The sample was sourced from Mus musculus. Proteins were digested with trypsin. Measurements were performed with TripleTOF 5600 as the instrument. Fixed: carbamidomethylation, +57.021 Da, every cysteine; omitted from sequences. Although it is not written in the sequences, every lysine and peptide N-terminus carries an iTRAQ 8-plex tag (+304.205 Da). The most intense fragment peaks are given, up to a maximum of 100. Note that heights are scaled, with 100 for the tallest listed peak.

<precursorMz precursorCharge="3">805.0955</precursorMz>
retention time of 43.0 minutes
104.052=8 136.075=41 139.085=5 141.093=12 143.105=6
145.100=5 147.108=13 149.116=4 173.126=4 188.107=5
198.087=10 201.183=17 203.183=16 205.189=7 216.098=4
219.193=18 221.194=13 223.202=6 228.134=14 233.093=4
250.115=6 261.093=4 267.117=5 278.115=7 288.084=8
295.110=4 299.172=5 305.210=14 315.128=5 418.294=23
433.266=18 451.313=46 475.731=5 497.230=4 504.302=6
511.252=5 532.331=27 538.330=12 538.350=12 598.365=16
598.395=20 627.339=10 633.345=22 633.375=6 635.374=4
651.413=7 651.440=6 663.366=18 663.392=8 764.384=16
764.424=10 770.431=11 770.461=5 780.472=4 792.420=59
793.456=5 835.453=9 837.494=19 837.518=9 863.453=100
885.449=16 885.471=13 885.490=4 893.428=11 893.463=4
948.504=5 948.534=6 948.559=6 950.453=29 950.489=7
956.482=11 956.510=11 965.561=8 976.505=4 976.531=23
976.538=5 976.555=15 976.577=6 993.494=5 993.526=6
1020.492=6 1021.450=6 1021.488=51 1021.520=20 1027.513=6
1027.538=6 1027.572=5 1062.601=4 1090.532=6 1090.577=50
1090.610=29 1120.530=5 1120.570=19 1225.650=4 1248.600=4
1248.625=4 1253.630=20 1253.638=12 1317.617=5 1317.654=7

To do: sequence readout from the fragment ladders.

The uncharged mass of the precursor at m/z 805.0955 (3+) is 2412.265 Da.

Start at 19.018 (water plus a proton) and follow the y series from the C-terminus:
y1 451.313: +432.295 = K(+304.21)
y2 538.350: +87.037 = S
y3 651.440: +113.090 = L/I
y4 780.472: +129.032 = E
y5 837.494: +57.022 = G
y6 965.561: +128.067 = Q
Spacing between the final y ion and MH+: 1447.71 = a gap (residues unknown)

Take a proton (1.007) as the start and read the b series from the N-terminus:
b1 433.266: +432.259 = Q with the terminal +304.21
b2 504.302: +71.036 = A
b3 633.345: +129.043 = E
b4 764.384: +131.039 = M
b5 893.428: +129.044 = E
b6 950.453: +57.025 = G
b7 1021.488: +71.035 = A
b8 1120.570: +99.082 = V
b9 1248.625: +128.055 = Q

Given the precursor mass, the b ion at 1248.625 and the y ion at 965.561 break bonds that are 200.09 apart: a gap that fits A + E (order open)

Together the steps give QAEMEGAVQ[gap 200.09]QGELSK, with each open stretch written as its mass. Each L may be isoleucine.

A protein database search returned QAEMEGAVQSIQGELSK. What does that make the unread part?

SI weighs 200.116, for the gap of 200.09.
The whole peptide comes to 2412.278 Da, against 2412.265 measured.

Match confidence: 0.99
Peak labels:
y1: 451.31
y2: 538.35
y3: 651.44
y4: 780.47
y5: 837.49
y6: 965.56
b1: 433.27
b2: 504.30
b3: 633.35
b4: 764.38
b5: 893.43
b6: 950.45
b7: 1021.49
b8: 1120.57
b9: 1248.63
y6-NH3: 948.53
b10-H2O: 1317.65
a7: 993.49
internal GAV: 228.13
internal AVQ: 299.17
internal QGE: 315.13
Imm-M: 104.05
whole tag: 305.21
Further peaks fit a co-eluting peptide: LNMEAINYMAADGDFK/3 at m/z 804.41, with y4 770.43, b4 792.42, b5 863.45, b6 976.54, b7 1090.58, b8 1253.64